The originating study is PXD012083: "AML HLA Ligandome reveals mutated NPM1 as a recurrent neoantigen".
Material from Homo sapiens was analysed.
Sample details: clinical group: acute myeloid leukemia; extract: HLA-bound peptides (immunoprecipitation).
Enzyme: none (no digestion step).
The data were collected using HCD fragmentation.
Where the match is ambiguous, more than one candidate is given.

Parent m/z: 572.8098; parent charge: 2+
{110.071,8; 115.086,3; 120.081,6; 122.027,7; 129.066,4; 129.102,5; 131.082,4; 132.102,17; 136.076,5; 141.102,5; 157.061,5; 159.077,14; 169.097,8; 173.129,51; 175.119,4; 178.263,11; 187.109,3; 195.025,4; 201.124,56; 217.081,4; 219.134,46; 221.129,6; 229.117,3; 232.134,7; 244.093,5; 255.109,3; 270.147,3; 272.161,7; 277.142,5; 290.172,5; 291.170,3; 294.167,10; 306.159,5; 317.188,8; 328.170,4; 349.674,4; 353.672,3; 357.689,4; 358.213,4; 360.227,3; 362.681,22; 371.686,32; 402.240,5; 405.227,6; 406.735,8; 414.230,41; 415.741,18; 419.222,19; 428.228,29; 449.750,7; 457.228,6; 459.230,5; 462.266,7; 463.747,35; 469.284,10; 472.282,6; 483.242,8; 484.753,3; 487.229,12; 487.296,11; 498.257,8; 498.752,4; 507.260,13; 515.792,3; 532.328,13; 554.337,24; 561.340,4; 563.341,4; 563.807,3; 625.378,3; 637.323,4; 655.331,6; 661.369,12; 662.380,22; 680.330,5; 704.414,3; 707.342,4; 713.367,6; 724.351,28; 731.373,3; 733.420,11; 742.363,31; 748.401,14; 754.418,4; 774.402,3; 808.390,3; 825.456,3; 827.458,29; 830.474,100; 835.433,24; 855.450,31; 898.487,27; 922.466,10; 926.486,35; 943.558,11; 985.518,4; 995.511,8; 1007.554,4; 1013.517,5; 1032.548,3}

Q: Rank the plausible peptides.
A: HRYPTSIASL
Conf.: confident, 99%

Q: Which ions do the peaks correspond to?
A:
y1	132.102
y2	219.134
y3	290.172
y9	1007.554
b2	294.167
b3	457.228
b5	655.331
b5^2+	328.170
b6	742.363
b6^2+	371.686
b7	855.450
b7^2+	428.228
b8	926.486
b8^2+	463.747
b9	1013.517
b9^2+	507.260
y2-H2O	201.124
y3-H2O	272.161
y5-H2O	472.282
b2-NH3	277.142
b5-H2O	637.323
b6-H2O	724.351
b6-H2O^2+	362.681
b7-H2O^2+	419.222
b9-H2O	995.511
b9-H2O^2+	498.257
b9-NH3^2+	498.752
a7	827.458
a8	898.487
a9	985.518
precursor-H2O^2+	563.807
AS-CO internal	131.082
AS internal	159.077
Imm-H	110.071
Imm-Y	136.076

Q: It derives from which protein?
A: Mitotic checkpoint protein BUB3 (BUB3, O43684), residues 273 to 282.

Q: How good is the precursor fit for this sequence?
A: With a calculated m/z of 572.8091, the error comes to +1.2 ppm.